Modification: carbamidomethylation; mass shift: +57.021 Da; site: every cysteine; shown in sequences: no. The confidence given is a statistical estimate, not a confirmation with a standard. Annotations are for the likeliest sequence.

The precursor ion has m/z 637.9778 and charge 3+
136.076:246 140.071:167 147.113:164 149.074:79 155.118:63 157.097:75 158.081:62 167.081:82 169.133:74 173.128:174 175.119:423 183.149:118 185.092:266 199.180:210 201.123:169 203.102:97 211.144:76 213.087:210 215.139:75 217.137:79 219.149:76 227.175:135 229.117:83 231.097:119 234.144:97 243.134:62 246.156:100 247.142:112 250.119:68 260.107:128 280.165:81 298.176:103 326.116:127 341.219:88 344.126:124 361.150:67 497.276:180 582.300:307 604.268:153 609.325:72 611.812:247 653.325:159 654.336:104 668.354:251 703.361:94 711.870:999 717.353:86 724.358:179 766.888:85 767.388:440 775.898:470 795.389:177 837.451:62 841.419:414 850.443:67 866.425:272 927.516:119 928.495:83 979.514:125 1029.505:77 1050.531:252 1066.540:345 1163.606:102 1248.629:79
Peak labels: imm Y (136.076), internal-SL-CO (173.128), y1 (175.119), internal-SL (201.123), a2 (203.102), b2-H2O (213.087), internal-LD (229.117), b2 (231.097), internal-MQ (260.107), b3-H2O (344.126), y8 2+ (497.276), y10 2+ (611.812), y5 (653.325), y11 2+ (668.354), y12-NH3 2+ (703.361), y12 2+ (711.870), y6 (724.358), y13-H2O 2+ (766.888), y13-NH3 2+ (767.388), y13 2+ (775.898), y7 (837.451), y14 2+ (841.419)
Ranked matches: {"ETMQSLNDRLASYLDR": 0.99}
Chemical formula: C79H130N24O29S; Intensity explained: 51%; From protein: Keratin, type I cytoskeletal 18 (KRT18, P05783); Observed mass: 1910.912 Da; Residues whose order the peaks leave open: E1-T2, N7-D8, S12-D15

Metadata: Taxonomy: Homo sapiens. Experimental condition: material: high-grade serous ovarian tumour tissue; clinical group: high-grade serous ovarian cancer. Digestion of the proteins employed trypsin. Dissociation method: HCD.